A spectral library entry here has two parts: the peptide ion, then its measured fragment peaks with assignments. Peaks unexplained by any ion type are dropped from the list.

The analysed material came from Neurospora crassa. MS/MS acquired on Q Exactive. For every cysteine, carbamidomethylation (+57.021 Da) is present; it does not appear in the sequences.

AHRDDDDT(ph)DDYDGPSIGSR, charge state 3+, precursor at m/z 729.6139
110.072 16 H immonium
112.088 9 R-NH3 immonium
127.087 9 internal GP-CO
136.076 77 Y immonium
155.082 7 internal GP
157.097 6 internal PS-CO
158.093 7 y1-NH3
167.081 10 internal PS-H2O
175.119 35 y1
181.108 6 a2
185.092 14 internal PS
209.104 19 b2
224.103 7 internal GPS-H2O
242.113 8 internal GPS
251.102 12 internal DY-CO
262.151 6 y2
279.097 7 internal DY
308.675 12 y6++
319.173 41 y3
355.646 9 b6++
413.160 20 b7++
432.259 17 y4
454.679 16 b8-H3PO4++
480.229 6 b4
512.193 20 b9-H3PO4++
519.289 25 y5
569.706 43 b10-H3PO4++
595.256 13 b5
598.336 5 y6-H2O
616.343 33 y6
618.697 5 b10++
655.352 5 y7-H2O
656.342 7 y7-NH3
673.364 100 y7
708.746 6 b12-H3PO4++
710.288 22 b6
770.384 9 y8-H2O
788.391 40 y8
825.312 16 b7
908.352 6 b8-H3PO4
951.460 11 y9
1023.373 6 b9-H3PO4
1138.406 18 b10-H3PO4
Match confidence: 0.99

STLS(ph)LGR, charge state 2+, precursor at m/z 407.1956
112.087 12 R-NH3 immonium
158.093 12 y1-NH3
161.092 33 a2
171.077 11 b2-H2O
175.119 42 y1
189.087 19 b2
215.114 8 y2-NH3
232.141 20 y2
264.169 6 y5-H3PO4++
284.163 5 b3-H2O
314.691 2 y6-H3PO4++
345.224 19 y3
414.246 71 y4-H3PO4
512.224 6 y4
527.331 100 y5-H3PO4
628.379 6 y6-H3PO4
Match confidence: 0.99